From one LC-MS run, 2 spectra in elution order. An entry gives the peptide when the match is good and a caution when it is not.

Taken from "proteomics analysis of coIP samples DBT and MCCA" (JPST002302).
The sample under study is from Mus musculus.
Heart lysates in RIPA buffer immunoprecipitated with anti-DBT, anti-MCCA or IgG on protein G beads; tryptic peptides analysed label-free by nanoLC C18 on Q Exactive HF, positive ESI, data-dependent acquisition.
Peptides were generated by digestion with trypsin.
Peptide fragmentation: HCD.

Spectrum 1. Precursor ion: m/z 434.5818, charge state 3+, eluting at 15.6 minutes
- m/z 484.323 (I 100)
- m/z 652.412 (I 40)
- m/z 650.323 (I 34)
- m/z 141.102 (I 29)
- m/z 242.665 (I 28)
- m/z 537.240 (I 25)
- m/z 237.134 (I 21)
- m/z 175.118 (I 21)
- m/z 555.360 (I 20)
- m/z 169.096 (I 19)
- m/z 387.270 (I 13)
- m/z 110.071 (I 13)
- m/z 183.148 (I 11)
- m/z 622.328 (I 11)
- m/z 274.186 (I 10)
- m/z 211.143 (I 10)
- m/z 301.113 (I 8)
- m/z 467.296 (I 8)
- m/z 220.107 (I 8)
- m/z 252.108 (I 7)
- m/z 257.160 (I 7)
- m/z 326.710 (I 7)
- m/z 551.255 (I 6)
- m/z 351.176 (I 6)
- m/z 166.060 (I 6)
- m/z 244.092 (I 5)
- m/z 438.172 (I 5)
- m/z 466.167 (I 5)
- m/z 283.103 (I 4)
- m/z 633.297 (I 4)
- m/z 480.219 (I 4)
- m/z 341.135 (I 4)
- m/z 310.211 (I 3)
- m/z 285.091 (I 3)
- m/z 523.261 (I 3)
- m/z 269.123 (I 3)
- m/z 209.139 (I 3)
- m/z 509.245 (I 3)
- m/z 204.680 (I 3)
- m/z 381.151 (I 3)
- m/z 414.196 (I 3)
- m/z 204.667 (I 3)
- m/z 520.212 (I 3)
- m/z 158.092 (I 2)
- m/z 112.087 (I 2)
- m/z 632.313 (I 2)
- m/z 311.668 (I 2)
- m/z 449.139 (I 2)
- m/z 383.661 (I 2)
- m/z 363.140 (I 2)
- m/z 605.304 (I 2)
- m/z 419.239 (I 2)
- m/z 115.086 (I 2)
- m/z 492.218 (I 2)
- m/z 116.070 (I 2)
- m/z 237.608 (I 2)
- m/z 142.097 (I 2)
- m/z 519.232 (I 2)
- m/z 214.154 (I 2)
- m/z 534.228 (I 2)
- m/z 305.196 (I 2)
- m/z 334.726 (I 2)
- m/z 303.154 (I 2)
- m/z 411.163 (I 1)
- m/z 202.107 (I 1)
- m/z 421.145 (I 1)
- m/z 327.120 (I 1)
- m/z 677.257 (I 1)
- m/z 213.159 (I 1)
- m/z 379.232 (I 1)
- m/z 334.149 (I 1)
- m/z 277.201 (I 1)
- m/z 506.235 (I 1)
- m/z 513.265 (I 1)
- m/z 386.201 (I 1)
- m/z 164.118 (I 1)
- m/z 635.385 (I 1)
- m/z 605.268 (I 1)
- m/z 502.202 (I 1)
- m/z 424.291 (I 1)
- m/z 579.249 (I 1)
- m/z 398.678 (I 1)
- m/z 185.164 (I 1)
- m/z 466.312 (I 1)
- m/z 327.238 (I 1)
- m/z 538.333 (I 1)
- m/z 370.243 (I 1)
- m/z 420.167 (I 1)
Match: unknown

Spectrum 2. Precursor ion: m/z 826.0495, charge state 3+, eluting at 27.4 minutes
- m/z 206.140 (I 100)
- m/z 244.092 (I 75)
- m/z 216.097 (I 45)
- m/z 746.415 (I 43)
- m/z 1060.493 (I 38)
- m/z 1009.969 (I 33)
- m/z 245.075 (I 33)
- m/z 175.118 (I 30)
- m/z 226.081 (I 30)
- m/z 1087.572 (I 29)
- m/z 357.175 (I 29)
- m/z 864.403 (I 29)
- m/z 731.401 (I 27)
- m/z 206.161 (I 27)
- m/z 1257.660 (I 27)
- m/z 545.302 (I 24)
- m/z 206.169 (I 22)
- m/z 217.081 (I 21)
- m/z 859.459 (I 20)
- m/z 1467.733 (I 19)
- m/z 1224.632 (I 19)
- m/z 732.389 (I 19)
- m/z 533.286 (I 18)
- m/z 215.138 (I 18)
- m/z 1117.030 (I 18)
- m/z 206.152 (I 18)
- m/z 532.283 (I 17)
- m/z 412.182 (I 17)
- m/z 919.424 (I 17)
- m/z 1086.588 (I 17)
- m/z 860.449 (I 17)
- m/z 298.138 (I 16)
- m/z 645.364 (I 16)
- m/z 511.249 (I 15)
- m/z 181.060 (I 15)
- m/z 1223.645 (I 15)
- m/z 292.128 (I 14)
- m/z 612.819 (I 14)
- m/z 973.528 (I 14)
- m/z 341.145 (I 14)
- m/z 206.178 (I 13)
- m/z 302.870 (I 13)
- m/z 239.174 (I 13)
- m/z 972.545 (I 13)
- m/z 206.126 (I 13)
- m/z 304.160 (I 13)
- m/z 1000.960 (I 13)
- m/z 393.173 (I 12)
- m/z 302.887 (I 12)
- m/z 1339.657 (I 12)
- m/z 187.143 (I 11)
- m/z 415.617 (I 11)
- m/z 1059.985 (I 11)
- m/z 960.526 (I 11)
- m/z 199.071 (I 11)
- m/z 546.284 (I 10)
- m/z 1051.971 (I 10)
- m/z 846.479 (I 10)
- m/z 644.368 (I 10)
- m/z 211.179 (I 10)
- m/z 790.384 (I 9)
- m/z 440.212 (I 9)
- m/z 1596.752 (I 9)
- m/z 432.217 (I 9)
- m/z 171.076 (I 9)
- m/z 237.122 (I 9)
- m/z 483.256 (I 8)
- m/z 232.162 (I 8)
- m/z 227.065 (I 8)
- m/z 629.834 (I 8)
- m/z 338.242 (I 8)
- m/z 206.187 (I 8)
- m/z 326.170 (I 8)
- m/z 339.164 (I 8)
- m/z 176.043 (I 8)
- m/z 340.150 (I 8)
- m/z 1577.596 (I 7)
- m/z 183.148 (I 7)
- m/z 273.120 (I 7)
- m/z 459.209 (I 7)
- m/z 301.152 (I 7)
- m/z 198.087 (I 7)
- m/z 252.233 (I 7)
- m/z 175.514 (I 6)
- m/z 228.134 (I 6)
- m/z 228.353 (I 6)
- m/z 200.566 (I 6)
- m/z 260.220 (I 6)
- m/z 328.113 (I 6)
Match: NELTYQMEQDHN[Deamidated]LQSVLQER
ID confidence: 0.65
Runners-up: NELTYQMEQDHNLQ[Deamidated]SVLQER (confidence 0.30)
Localization is not certain.
Peak identities (top candidate): 175.118 y(1) | 187.143 internal LT-CO | 215.138 internal LT | 216.097 a(2) | 226.081 b(2)-H2O | 227.065 b(2)-NH3 | 244.092 b(2) | 292.128 internal YQ | 304.160 y(2) | 339.164 b(3)-H2O | 340.150 b(3)-NH3 | 357.175 b(3) | 393.173 internal TYQ | 432.217 y(3) | 440.212 b(4)-H2O | 545.302 y(4) | 612.819 y(10)²⁺ | 644.368 y(5) | 731.401 y(6) | 859.459 y(7) | 864.403 y(14)²⁺ | 919.424 y(15)-H2O²⁺ | 972.545 y(8) | 1000.960 y(16)-H2O²⁺ | 1009.969 y(16)²⁺ | 1051.971 y(17)-NH3²⁺ | 1060.493 y(17)²⁺ | 1087.572 y(9) | 1117.030 y(18)²⁺ | 1224.632 y(10) | 1339.657 y(11) | 1596.752 y(13)